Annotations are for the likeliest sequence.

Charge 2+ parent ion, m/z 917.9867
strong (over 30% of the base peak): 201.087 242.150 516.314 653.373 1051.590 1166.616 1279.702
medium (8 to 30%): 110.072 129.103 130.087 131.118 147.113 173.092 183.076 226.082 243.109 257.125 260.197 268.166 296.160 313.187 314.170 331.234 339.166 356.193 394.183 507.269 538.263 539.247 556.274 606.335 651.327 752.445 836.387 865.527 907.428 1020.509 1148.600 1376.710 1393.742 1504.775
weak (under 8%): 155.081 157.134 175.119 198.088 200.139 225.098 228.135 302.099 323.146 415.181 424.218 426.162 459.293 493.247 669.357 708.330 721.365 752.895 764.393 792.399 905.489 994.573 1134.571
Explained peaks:
- y1, 147.11
- y2, 260.20
- y3, 331.23
- y4, 459.29
- y5, 516.31
- y6, 653.37
- y7, 752.45
- y8, 865.53
- y9, 994.57
- y10, 1051.59
- y11, 1166.62
- y12, 1279.70
- y13, 1393.74
- b2, 201.09
- b3, 314.17
- b5, 556.27
- b6, 669.36
- y1-H2O, 129.10
- y1-NH3, 130.09
- y11-H2O, 1148.60
- y13-NH3, 1376.71
- y14-NH3, 1504.78
- y14-NH3^2+, 752.90
- b2-H2O, 183.08
- b3-H2O, 296.16
- b4-H2O, 424.22
- b5-H2O, 538.26
- b5-NH3, 539.25
- b12-H2O^2+, 651.33
- a2, 173.09
- internal NL-CO, 200.14
- internal NL, 228.14
- internal IQ, 242.15
- internal QN, 243.11
- internal GQA, 257.13
- internal N[Deamidated]GE, 302.10
- internal AIQ, 313.19
- internal HGQ, 323.15
- internal IQN, 356.19
- internal HGQA, 394.18
- internal LN[Deamidated]GE, 415.18
- imm. H, 110.07
Best hit: EAIQNLN[Deamidated]GEIVHGQAIK (99%)
Modifications: deamidation on N7
Chemical formula: C79H131N23O27
Calculated monoisotopic mass: 1833.9585 Da
Precursor error: +0.2 ppm
Bond coverage: 15 of 16
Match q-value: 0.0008
Protein's organism: Spodoptera frugiperda
Measured neutral mass: 1833.959 Da
Residues the ladder does not order: E1-A2

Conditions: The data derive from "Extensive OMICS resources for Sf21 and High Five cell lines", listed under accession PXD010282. Species in the dataset: Spodoptera frugiperda and Trichoplusia ni. Recorded for this sample: strain: Sf21; material: cells; extract: tryptic peptides, high pH reversed-phase prefractionated; method: MaxQuant Andromeda peak list, HCD FTMS. Proteolysis was carried out with trypsin. Where isotope peaks gave a fragment's charge, it was converted to its singly charged m/z.